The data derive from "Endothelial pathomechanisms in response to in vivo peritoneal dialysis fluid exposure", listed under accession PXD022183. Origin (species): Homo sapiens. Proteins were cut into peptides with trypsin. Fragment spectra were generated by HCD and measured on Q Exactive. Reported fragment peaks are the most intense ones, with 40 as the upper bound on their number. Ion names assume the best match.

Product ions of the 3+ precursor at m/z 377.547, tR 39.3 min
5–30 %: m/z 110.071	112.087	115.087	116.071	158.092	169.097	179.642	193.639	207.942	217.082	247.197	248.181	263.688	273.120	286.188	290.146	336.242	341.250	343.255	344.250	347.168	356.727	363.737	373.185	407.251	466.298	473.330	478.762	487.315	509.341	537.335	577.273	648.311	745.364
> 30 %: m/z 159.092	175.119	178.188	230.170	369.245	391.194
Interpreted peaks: 175.119 y1; 159.092 imm. W; 230.170 whole tag; 391.194 y3; 577.273 y4; 537.335 b3-NH3; 648.311 y5; 745.364 y6; 158.092 y1-NH3; 112.087 imm. R-NH3; 193.639 b1++; 478.762 b6++; 273.120 y2-NH3; 290.146 y2; 373.185 y6++; 466.298 b2-NH3; 169.097 internal PA; 217.082 internal TD
Call: (tmt)-RPAWTDR
Confidence: 99%
Alternatives: -
Mods: a TMT 6/10/11-plex tag on the N-terminus
Molecular formula: C47[13C]4H80N15[15N]O13
Calculated mass: 1129.6195 Da
Bond coverage: 6 of 6
Protein match: Dedicator of cytokinesis protein 6 (DOCK6, Q96HP0)